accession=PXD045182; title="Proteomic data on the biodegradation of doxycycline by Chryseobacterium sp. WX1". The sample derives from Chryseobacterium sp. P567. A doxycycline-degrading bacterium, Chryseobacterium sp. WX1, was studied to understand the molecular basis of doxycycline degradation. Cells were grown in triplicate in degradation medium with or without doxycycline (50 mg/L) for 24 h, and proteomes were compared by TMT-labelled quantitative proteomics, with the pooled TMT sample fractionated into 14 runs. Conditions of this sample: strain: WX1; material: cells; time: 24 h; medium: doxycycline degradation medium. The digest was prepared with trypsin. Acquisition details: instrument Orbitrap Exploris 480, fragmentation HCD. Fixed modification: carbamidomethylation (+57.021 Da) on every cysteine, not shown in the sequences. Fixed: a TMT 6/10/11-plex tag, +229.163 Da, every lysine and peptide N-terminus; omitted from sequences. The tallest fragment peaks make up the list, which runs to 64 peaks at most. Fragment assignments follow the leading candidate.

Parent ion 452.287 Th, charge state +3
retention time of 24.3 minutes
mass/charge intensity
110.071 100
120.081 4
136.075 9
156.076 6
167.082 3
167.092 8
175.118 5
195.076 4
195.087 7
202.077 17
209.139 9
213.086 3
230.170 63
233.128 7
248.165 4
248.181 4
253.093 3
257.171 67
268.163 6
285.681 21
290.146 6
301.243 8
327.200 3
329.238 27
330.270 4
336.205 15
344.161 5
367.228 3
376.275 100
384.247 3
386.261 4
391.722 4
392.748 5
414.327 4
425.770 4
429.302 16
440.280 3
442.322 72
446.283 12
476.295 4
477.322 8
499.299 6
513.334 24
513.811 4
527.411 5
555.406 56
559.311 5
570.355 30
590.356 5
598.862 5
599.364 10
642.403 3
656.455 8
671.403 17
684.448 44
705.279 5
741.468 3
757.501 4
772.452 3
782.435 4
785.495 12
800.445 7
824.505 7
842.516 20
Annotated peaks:
- y1+, 376.275
- y2+, 513.334
- y2++, 257.171
- y3+, 570.355
- y3++, 285.681
- y4+, 671.403
- y4++, 336.205
- y5+, 800.445
- y7++, 513.811
- b1+, 329.238
- b2+, 442.322
- b3+, 555.406
- b4+, 684.448
- b5+, 785.495
- b6+, 842.516
- y4-H2O++, 327.200
- y5-H2O+, 782.435
- y5-H2O++, 391.722
- b6-H2O+, 824.505
- a1+, 301.243
- a2+, 414.327
- a3+, 527.411
- a4+, 656.455
- a5+, 757.501
- parent-H2O+++, 446.283
- int. GH-CO, 167.092
- int. GH, 195.087
- imm. H, 110.071
- intact tag, 230.170
Shortlist:
* VLIETGHK 0.99
Calculated monoisotopic mass: 1353.8386 Da
Intensity explained: 79%
Cleavages seen: 7 of 7
Neutral mass: 1353.839 Da
Peptide ends: one end was not made by the enzyme